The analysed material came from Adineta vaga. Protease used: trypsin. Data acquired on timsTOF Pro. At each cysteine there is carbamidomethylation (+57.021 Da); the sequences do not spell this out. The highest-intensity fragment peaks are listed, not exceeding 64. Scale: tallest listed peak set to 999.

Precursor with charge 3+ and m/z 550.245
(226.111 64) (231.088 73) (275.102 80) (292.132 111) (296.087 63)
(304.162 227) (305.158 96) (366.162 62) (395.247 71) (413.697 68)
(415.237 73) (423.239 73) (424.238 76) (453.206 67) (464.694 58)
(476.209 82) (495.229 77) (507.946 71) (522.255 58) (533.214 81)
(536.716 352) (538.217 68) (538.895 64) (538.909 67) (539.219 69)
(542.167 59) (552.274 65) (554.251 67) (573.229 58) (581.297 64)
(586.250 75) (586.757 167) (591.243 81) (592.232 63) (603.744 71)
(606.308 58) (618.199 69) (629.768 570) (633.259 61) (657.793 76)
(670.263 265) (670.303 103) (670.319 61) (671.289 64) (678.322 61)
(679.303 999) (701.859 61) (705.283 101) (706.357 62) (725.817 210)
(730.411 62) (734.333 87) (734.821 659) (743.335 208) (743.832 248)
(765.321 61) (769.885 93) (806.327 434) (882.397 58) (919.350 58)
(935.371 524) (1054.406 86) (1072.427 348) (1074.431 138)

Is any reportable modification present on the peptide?
No.

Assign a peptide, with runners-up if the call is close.
1. YQVSVHETNDGDER (0.99)

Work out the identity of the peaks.
275.102 is b2-NH3, 292.132 is b2, 304.162 is y2, 413.697 is b7-NH3 2+, 453.206 is y12 3+, 476.209 is y4, 536.716 is y9 2+, 573.229 is y5-H2O, 586.250 is y10 2+, 591.243 is y5, 629.768 is y11 2+, 670.303 is y12-H2O 2+, 679.303 is y12 2+, 705.283 is y6, 734.333 is y13-H2O 2+, 734.821 is y13-NH3 2+, 743.335 is y13 2+, 743.832 is y13 2+ iso1, 806.327 is y7, 935.371 is y8, 1054.406 is y9-H2O, 1072.427 is y9